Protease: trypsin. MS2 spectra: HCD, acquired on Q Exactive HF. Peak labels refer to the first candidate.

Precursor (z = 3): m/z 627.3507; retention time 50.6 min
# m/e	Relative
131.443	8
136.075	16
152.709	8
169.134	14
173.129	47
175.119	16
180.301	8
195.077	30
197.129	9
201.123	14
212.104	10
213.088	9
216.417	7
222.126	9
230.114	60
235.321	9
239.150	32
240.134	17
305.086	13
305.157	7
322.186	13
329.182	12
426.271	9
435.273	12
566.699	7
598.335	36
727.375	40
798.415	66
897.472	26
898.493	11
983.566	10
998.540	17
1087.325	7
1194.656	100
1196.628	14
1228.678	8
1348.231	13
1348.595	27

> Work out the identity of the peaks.
y_1 +R (175.119); y_2 +F (322.186); y_3 +L (435.273); y_4 +Y (598.335); y_5 +E (727.375); y_6 +A (798.415); y_7 +V (897.472); y_8 +T (998.540); y_10 +PV (1194.656); b_2 +TQ (230.114); b_9 (983.566); y_2-17 (305.157); b_2-18 (212.104); b_2-17 (213.088); int. PV-28 (169.134); int. SL-28 (173.129); int. PV (197.129); int. SL (201.123); int. QSL (329.182); int. KPVT (426.271); immonium Y (136.075)

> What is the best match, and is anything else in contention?
1. TQSLQKPVTVAEYLFR (near certain, 99%)

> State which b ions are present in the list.
b2 and b9.

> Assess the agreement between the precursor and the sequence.
Calc. m/z 627.3474, error +5.3 ppm.

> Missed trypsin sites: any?
No missed cleavages.